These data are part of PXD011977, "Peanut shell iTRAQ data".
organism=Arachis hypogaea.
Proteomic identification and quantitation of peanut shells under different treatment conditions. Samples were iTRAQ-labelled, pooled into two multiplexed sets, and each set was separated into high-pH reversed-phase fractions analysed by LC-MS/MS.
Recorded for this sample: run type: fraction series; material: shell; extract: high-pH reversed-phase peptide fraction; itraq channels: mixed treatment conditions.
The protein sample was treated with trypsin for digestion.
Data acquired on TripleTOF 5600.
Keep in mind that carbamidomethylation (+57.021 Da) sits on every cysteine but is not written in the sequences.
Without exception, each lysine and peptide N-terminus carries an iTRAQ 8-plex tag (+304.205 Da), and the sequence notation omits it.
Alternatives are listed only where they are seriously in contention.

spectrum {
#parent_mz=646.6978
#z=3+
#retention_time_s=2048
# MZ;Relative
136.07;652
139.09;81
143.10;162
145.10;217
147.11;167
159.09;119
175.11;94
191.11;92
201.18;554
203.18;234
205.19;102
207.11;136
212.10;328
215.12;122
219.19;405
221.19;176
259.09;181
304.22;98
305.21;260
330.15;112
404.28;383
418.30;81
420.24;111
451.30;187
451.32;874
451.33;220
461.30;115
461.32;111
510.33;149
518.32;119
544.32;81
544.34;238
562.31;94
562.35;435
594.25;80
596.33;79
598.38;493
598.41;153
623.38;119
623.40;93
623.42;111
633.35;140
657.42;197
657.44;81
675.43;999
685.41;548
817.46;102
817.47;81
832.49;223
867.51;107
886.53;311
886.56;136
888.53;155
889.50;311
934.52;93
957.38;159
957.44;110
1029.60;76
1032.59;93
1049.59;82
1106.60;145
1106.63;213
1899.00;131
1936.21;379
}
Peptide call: VGTLPNYGFSFK
Confidence: 99%
Elemental formula: C78[13C]14H140N20[15N]2O23; Calculated monoisotopic mass: 1937.0872 Da; Bonds covered: 10 of 11; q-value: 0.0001; Observed mass: 1937.072 Da
Peak identities: 136.07 (imm Y) | 212.10 (PN internal) | 305.21 (cleaved tag) | 404.28 (b1+) | 451.32 (y1+) | 461.30 (b2+) | 544.34 (b3-H2O+) | 562.35 (b3+) | 598.38 (y2+) | 657.42 (b4-H2O+) | 675.43 (b4+) | 685.41 (y3+) | 832.49 (y4+) | 886.53 (b6+) | 889.50 (y5+) | 1049.59 (b7+) | 1106.63 (b8+)